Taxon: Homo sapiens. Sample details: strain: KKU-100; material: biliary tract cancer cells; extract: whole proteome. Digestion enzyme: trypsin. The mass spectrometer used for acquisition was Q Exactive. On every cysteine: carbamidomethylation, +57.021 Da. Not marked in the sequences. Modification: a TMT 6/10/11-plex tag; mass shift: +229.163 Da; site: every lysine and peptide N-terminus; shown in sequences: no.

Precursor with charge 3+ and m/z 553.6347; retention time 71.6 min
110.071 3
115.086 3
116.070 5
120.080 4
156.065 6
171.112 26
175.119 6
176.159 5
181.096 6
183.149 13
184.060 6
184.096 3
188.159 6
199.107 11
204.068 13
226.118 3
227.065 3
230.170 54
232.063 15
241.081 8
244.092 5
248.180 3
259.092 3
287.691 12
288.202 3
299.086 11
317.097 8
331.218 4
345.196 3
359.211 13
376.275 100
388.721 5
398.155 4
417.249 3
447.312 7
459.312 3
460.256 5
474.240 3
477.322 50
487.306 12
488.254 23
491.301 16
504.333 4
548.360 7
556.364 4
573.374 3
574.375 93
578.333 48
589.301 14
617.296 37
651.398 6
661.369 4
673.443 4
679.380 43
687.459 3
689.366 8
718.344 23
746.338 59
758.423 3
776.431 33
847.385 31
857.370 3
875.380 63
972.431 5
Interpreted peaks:
376.275 y1 +K
477.322 y2 +T
574.375 y3 +P
287.691 y3(2+)
687.459 y4 +L
359.211 b1 +E
488.254 b2 +E
617.296 b3 +E
746.338 b4 +E
875.380 b5 +E
972.431 b6 +P
459.312 y2-18
556.364 y3-18
857.370 b5-18
331.218 a1
460.256 a2
589.301 a3
718.344 a4
847.385 a5
171.112 int(PT-28)
181.096 int(PT-18)
199.107 int(PT)
241.081 int(EE-18)
259.092 int(EE)
230.170 cleaved tag
Leading candidate: EEEEEPLPTK (0.99)
Modified residues: only the fixed ones | Theoretical neutral mass: 1657.8816 Da | Mass error: +0.4 ppm | Source protein: Anthrax toxin receptor 2 (ANTXR2, P58335) | Species: Homo sapiens